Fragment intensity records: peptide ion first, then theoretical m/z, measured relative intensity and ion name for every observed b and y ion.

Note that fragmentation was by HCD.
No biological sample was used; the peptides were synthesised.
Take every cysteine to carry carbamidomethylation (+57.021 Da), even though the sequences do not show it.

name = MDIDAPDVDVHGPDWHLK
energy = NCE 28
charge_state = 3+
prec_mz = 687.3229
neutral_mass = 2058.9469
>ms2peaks
147.113/4% (y1) | 247.075/71% (b2) | 260.197/9% (y2) | 360.159/11% (b3) | 397.256/5% (y3) |
475.186/13% (b4) | 495.251/5% (y8^2) | 544.785/6% (y9^2) | 546.223/7% (b5) | 583.335/22% (y4) |
602.299/5% (y10^2) | 651.833/15% (y11^2) | 709.347/5% (y12^2) | 757.873/100% (y13^2) | 793.392/52% (y14^2) |
795.415/11% (y6) | 850.905/73% (y15^2) | 852.436/38% (y7) | 907.447/33% (y16^2) | 964.961/26% (y17^2) |
989.495/22% (y8) | 1088.564/7% (y9) | 1203.591/7% (y10) | 1417.686/2% (y12) | 1514.739/4% (y13)
END

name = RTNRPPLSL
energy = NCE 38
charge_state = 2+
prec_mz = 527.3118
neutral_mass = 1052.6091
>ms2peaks
132.102/27% (y1) | 219.134/50% (y2) | 258.156/10% (b2) | 264.654/8% (b4^2) | 361.706/6% (b6^2) |
372.199/21% (b3) | 418.248/15% (b7^2) | 429.271/15% (y4) | 449.261/8% (y8^2) | 461.764/48% (b8^2) |
526.324/100% (y5) | 528.300/23% (b4) | 682.425/8% (y6) | 796.468/25% (y7) | 835.490/2% (b7) |
897.515/46% (y8)
END

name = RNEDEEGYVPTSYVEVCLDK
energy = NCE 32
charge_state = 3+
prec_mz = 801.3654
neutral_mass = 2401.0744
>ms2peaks
136.079/61% (b2^2) | 147.113/6% (y1) | 262.140/8% (y2) | 268.131/14% (y4^2) | 375.224/6% (y3) |
387.157/5% (b6^2) | 415.667/5% (b7^2) | 497.199/1% (b8^2) | 515.221/16% (b4) | 535.254/26% (y4) |
634.323/19% (y5) | 644.263/8% (b5) | 655.818/19% (y11^2) | 705.353/2% (y12^2) | 763.365/25% (y6) |
773.306/11% (b6) | 830.328/73% (b7) | 862.434/25% (y7) | 993.391/100% (b8) | 1025.497/14% (y8) |
1066.472/4% (y18^2) | 1092.459/62% (b9) | 1112.529/26% (y9) | 1213.577/13% (y10) | 1310.630/52% (y11)
END

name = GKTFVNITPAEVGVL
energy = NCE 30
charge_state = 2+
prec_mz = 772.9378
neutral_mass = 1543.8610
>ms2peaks
132.102/47% (y1) | 186.124/30% (b2) | 231.170/58% (y2) | 287.171/8% (b3) | 288.192/19% (y3) |
387.260/20% (y4) | 434.240/11% (b4) | 479.771/5% (b9^2) | 515.290/19% (b10^2) | 516.303/5% (y5) |
533.308/31% (b5) | 579.811/38% (b11^2) | 587.340/7% (y6) | 629.346/24% (b12^2) | 647.351/13% (b6) |
657.856/42% (b13^2) | 684.393/44% (y7) | 707.390/21% (b14^2) | 744.427/10% (y14^2) | 760.435/50% (b7) |
785.440/15% (y8) | 861.483/76% (b8) | 1012.567/6% (y10) | 1029.573/34% (b10) | 1158.615/77% (b11) |
1257.684/33% (b12) | 1258.704/17% (y12) | 1314.705/100% (b13)
END

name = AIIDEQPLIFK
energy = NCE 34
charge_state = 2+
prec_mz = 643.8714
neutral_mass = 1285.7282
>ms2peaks
147.113/12% (y1) | 185.128/72% (b2) | 294.181/39% (y2) | 298.213/6% (b3) | 407.265/23% (y3) |
413.239/4% (b4) | 520.349/4% (y4) | 617.402/100% (y5) | 670.341/2% (b6) | 745.461/10% (y6) |
874.503/37% (y7) | 880.477/2% (b8) | 989.530/100% (y8) | 1102.614/78% (y9)
END